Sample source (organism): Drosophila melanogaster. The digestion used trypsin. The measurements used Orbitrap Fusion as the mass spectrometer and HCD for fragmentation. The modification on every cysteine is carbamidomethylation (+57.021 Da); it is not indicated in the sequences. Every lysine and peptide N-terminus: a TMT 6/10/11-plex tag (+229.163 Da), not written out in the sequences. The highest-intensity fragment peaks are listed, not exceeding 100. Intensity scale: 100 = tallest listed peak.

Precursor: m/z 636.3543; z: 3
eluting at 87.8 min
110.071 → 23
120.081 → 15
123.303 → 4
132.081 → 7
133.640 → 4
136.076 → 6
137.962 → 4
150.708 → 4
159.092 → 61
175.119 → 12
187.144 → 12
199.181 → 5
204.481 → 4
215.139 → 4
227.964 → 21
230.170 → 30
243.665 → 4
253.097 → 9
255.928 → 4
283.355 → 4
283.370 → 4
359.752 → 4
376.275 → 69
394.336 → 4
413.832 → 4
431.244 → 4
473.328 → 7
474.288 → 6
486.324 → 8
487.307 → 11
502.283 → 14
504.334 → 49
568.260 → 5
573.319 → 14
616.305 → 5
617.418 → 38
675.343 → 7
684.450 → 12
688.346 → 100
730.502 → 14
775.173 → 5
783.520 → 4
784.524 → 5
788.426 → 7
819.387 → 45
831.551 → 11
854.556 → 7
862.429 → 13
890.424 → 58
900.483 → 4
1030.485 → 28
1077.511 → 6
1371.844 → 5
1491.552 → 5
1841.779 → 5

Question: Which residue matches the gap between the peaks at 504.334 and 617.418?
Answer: It works out to 113.084, which fits leucine or isoleucine (L/I) (residue mass 113.084).

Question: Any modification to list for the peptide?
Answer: Modifications to report: none.

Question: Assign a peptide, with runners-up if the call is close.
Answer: SNAADMAWTLLQK [high]

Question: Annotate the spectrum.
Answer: b5 at 688.346, y1 at 376.275, imm(W) at 159.092, b7 at 890.424, y2 at 504.334, b6 at 819.387, y3 at 617.418, intact tag at 230.170, y4 at 730.502, b3 at 502.283, b4 at 573.319, a7 at 862.429, internal TL-28 at 187.144, y5 at 831.551, y2-17 at 487.307, y2-18 at 486.324, a3 at 474.288, internal TL at 215.139, b2 at 431.244

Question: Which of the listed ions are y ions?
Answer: y1, y2, y3, y4 and y5.